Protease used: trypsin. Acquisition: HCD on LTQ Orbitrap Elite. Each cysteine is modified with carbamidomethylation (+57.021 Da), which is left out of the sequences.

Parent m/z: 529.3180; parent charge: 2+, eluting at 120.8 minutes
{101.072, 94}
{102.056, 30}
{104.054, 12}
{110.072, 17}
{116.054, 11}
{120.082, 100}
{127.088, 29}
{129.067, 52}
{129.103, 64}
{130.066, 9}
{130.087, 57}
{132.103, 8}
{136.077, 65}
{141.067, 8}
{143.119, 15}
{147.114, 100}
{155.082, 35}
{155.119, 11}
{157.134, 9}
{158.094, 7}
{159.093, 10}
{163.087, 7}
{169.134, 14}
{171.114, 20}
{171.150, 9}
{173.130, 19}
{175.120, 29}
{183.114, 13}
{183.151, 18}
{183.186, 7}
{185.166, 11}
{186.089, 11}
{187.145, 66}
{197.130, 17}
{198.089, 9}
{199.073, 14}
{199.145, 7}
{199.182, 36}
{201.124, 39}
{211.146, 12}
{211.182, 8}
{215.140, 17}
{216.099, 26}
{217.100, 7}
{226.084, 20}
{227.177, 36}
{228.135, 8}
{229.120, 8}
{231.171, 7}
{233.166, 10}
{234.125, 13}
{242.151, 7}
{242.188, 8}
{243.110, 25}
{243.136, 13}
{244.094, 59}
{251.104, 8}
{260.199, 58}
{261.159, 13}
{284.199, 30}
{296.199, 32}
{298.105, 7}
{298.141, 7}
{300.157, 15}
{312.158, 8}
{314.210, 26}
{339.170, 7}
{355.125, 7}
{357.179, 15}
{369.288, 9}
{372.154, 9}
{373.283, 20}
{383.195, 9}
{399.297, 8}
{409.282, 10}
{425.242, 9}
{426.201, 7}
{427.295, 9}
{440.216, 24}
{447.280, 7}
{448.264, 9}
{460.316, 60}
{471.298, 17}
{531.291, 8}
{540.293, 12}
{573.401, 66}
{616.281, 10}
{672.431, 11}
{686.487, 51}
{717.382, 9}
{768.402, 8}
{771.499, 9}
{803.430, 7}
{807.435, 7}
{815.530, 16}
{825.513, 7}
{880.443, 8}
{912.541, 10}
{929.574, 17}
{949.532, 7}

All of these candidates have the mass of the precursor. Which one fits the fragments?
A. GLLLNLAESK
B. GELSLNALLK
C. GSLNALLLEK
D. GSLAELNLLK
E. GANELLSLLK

(E)

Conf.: confident, 99%
Ions assigned:
  101.07 a2
  102.06 Imm-E
  129.07 b2
  129.10 y1-H2O
  130.09 y1-NH3
  147.11 y1
  226.08 b3-NH3
  242.19 y2-H2O
  243.11 b3
  260.20 y2
  296.20 internal LLS-H2O
  314.21 internal LLS
  339.17 internal NEL-H2O
  355.13 b4-NH3
  357.18 internal NEL
  372.15 b4
  373.28 y3
  427.30 internal LLSL
  460.32 y4
  573.40 y5
  686.49 y6
  815.53 y7
  912.54 y8-NH3
  929.57 y8